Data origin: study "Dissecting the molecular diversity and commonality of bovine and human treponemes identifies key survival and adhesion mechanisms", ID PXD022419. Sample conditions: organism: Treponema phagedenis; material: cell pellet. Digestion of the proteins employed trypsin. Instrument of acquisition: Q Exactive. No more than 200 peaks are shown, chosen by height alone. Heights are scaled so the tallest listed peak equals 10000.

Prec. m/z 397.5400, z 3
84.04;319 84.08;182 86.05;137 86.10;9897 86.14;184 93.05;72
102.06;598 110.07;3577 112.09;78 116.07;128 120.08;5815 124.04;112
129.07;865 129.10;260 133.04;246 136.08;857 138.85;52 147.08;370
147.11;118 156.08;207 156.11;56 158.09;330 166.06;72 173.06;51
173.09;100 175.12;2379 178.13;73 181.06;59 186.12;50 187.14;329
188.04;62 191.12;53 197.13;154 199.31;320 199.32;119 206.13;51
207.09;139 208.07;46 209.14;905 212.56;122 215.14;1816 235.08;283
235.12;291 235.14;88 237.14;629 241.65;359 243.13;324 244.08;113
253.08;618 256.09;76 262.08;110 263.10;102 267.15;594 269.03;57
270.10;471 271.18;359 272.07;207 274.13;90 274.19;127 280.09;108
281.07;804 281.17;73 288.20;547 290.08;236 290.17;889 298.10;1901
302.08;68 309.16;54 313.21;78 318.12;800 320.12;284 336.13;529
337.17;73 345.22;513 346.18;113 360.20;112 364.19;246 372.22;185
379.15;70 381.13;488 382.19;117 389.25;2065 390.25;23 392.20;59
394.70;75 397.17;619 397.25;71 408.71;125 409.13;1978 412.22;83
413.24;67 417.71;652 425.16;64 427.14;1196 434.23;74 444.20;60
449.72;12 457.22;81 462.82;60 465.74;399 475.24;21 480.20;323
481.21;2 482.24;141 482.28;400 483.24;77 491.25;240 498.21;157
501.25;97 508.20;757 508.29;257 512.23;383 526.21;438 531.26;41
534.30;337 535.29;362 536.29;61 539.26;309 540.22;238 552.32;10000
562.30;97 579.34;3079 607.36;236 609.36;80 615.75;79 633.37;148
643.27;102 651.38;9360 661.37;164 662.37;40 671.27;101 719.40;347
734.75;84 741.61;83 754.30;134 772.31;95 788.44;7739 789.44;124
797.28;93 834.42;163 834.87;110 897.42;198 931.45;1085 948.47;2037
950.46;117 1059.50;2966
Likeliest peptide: LEC[+57.0215]HVYTIR (prob. 99%)
PTMs: carbamidomethylation on C3; Chemical formula: C52H83N15O15S; Bond coverage: 8 of 8; Protein match: glycerophosphodiester phosphodiesterase (glpQ, A0AAE6IW36); Position in protein: 304-312; Residues the ladder does not order: none
Interpreted peaks:
Imm-E-H2O 84.04
Imm-L/I 86.10
Imm-E 102.06
Imm-H 110.07
Imm-R-NH3 112.09
Imm-C(cam) 133.04
Imm-Y 136.08
y1-NH3 158.09
y1 175.12
y3-H2O^2 186.12
internal HV-CO 209.14
a2 215.14
internal HV 237.14
b2 243.13
internal EC[+57.0215]-CO 262.08
internal C[+57.0215]H-CO 270.10
y2-NH3 271.18
internal EC[+57.0215]-H2O 272.07
y2 288.20
internal EC[+57.0215] 290.08
internal C[+57.0215]H 298.10
internal VYT-H2O 346.18
internal VYT 364.19
y3-NH3 372.22
y3 389.25
y3 isotope 390.25
internal C[+57.0215]HV 397.17
internal EC[+57.0215]H-H2O 409.13
internal EC[+57.0215]H 427.14
y7-H2O^2 465.74
internal HVYT 501.25
a4 512.23
internal EC[+57.0215]HV 526.21
y4-H2O 534.30
y4-NH3 535.29
y4-NH3 isotope 536.29
y8^2 539.26
b4 540.22
y4 552.32
y5-H2O 633.37
y5 651.38
y6 788.44
y6 isotope 789.44
y7-NH3 931.45
y7 948.47
y8-H2O 1059.50